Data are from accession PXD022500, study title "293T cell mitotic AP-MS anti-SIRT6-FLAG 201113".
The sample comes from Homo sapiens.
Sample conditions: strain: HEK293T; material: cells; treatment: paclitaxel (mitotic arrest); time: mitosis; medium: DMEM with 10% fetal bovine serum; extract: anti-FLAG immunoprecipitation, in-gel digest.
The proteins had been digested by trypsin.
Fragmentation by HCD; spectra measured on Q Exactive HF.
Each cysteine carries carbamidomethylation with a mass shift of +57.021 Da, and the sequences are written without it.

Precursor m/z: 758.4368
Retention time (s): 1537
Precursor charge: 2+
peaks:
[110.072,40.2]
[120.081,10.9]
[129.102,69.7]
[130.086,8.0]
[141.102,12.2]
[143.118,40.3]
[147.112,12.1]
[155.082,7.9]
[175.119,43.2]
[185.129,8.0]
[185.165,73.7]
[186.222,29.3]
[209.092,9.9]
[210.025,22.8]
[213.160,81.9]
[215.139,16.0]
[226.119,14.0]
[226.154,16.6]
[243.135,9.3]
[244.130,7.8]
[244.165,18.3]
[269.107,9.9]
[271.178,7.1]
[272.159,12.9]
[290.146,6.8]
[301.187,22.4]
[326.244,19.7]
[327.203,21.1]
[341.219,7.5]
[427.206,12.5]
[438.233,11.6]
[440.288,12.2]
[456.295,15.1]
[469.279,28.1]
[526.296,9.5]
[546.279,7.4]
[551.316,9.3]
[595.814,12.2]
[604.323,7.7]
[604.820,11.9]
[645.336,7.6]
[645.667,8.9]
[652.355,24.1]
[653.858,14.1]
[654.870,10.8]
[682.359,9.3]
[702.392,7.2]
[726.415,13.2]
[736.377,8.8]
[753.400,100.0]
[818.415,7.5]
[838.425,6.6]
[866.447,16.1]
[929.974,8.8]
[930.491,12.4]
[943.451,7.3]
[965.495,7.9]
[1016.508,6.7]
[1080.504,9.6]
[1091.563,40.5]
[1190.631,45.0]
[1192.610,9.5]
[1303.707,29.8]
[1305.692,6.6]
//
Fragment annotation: 110.072 -> H immonium | 175.119 -> y_1 | 185.165 -> a_2 | 213.160 -> b_2 | 226.119 -> int. QP | 290.146 -> y_2 | 326.244 -> b_3 | 327.203 -> int. PTK | 427.206 -> y_3 | 438.233 -> int. VN(-17.03)LQ | 546.279 -> y_9^2 | 595.814 -> y_10^2 | 652.355 -> y_11^2 | 736.377 -> y_6-NH3 | 753.400 -> y_6 | 1091.563 -> y_9 | 1190.631 -> y_10 | 1303.707 -> y_11
Putative peptide: LVIVN(-17.03)LQPTKHDR (confidence 0.50) or LVIVNLQ(-17.03)PTKHDR (confidence 0.20)